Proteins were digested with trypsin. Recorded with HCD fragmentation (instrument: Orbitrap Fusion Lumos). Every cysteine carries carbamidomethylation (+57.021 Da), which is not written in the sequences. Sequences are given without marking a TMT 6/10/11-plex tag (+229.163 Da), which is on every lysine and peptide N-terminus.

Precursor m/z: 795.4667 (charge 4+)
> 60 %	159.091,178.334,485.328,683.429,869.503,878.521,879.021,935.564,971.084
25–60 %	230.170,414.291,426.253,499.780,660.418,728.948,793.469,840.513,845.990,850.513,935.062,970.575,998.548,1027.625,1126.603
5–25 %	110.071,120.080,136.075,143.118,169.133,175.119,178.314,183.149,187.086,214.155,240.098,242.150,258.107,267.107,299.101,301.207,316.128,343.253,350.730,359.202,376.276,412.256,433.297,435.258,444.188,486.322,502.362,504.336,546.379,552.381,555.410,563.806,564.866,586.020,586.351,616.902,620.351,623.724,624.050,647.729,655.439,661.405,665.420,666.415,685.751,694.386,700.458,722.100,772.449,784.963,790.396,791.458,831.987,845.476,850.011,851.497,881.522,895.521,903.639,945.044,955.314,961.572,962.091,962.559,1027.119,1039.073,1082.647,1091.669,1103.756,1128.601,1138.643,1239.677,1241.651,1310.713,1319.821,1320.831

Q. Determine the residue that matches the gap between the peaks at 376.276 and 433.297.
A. The observed gap, 57.021, agrees with the residue mass of glycine (G), 57.021.

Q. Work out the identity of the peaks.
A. y1 +K at 376.28, y2 +G at 433.30, y3 +I at 546.38, y4 +K at 903.64, y6 +TV at 1103.76, y6++ at 552.38, y7++ +E at 616.90, y8 +S at 1319.82, y8++ at 660.42, y9++ +H at 728.95, y10++ +E at 793.47, y11++ +L at 850.01, y12++ +G at 878.52, y12+++ at 586.02, y13++ +L at 935.06, y14++ +A at 970.58, y15++ +L at 1027.12, b1 +A at 301.21, b2 +L at 414.29, b3 +A at 485.33, b5 +PT at 683.43, b6 +W at 869.50, b7 +E at 998.55, b8 +Q at 1126.60, y14-H2O++ at 961.57, y16-NH3++ at 1082.65, b5-H2O at 665.42, b6-H2O at 851.50, int. QL-CO at 214.16, int. EQ-H2O at 240.10, int. QL at 242.15, int. EQ at 258.11, int. EH at 267.11, int. WE at 316.13, int. WEQ at 444.19, immonium H at 110.07, immonium W at 159.09, intact tag at 230.17, y12+++ iso1 at 586.35, y11++ iso1 at 850.51, y12++ iso1 at 879.02, y13++ iso1 at 935.56, y14++ iso1 at 971.08, y15++ iso1 at 1027.63, y8 iso1 at 1320.83

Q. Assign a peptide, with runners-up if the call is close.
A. ALAPTWEQLALGLEHSETVKIGK
Confidence in the match: confident, 99%
Next best: nothing close

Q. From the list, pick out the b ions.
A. b1, b2, b3, b5, b6, b7 and b8.

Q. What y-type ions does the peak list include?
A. y1, y2, y3, y4, y6, y7, y8, y9, y10, y11, y12, y13, y14 and y15.